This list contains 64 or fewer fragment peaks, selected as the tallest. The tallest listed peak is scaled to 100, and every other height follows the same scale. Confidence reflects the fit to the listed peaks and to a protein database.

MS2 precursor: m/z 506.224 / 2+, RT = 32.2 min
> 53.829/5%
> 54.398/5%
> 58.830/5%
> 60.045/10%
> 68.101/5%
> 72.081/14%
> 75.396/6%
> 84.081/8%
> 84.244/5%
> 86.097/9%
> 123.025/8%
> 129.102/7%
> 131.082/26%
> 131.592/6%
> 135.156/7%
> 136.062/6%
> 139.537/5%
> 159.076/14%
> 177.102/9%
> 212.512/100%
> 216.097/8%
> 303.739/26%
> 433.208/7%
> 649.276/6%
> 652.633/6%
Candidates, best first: {"SAGFTDEER": 0.65, "none of these": 0.35}
Measured neutral mass: 1010.433 Da
Assignments:
60.045	a1
131.082	a2
159.076	b2
216.097	b3
433.208	y3
649.276	y5

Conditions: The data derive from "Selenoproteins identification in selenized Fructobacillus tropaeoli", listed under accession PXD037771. Organism: Fructobacillus tropaeoli. Recorded for this sample: strain: CRL 2034; material: cell-free extract; medium: MRSf; time: 24 h growth; extract: size-exclusion chromatography selenium peak fraction, trypsin digest. The peptides come from proteins digested with trypsin. Instrument used: Q Exactive HF. Fragmentation used: HCD.